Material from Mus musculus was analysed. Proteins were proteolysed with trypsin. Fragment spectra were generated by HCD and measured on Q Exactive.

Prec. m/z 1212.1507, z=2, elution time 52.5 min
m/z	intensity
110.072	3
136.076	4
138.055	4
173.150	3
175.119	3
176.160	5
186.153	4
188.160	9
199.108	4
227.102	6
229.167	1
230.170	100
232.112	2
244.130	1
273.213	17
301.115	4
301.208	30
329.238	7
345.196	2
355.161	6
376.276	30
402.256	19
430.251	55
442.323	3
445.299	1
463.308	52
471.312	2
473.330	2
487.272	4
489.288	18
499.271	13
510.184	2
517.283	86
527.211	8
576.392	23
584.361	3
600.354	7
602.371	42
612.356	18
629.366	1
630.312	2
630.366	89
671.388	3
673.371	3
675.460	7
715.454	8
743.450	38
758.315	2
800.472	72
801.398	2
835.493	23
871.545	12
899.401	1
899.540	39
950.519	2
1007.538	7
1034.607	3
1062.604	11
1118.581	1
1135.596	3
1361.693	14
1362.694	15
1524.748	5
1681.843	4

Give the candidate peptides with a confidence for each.
(tmt)-AESLIGVYPEQGDC(cam)VISK(tmt), secure

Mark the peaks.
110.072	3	n/a
136.076	4	immonium Y
138.055	4	n/a
173.150	3	n/a
175.119	3	n/a
176.160	5	n/a
186.153	4	n/a
188.160	9	n/a
199.108	4	internal PE-28
227.102	6	internal PE
229.167	1	n/a
230.170	100	whole tag
232.112	2	n/a
244.130	1	n/a
273.213	17	a1
301.115	4	internal QGD
301.208	30	b1
329.238	7	n/a
345.196	2	n/a
355.161	6	internal PEQ
376.276	30	y1
402.256	19	a2
430.251	55	b2
442.323	3	n/a
445.299	1	y2-18
463.308	52	y2
471.312	2	n/a
473.330	2	n/a
487.272	4	n/a
489.288	18	a3
499.271	13	b3-18
510.184	2	n/a
517.283	86	b3
527.211	8	internal PEQGD
576.392	23	y3
584.361	3	n/a
600.354	7	n/a
602.371	42	a4
612.356	18	b4-18
629.366	1	n/a
630.312	2	n/a
630.366	89	b4
671.388	3	n/a
673.371	3	n/a
675.460	7	y4
715.454	8	a5
743.450	38	b5
758.315	2	n/a
800.472	72	b6
801.398	2	n/a
835.493	23	y5
871.545	12	a7
899.401	1	n/a
899.540	39	b7
950.519	2	y6
1007.538	7	y7
1034.607	3	a8
1062.604	11	b8
1118.581	1	y8-17
1135.596	3	y8
1361.693	14	y10
1362.694	15	y10 isotope
1524.748	5	y11
1681.843	4	n/a

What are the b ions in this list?
b1, b2, b3, b4, b5, b6, b7 and b8.

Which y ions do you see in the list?
y1, y2, y3, y4, y5, y6, y7, y8, y10 and y11.

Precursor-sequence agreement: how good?
Calculation gives m/z 1212.1483, hence an error of +2.0 ppm.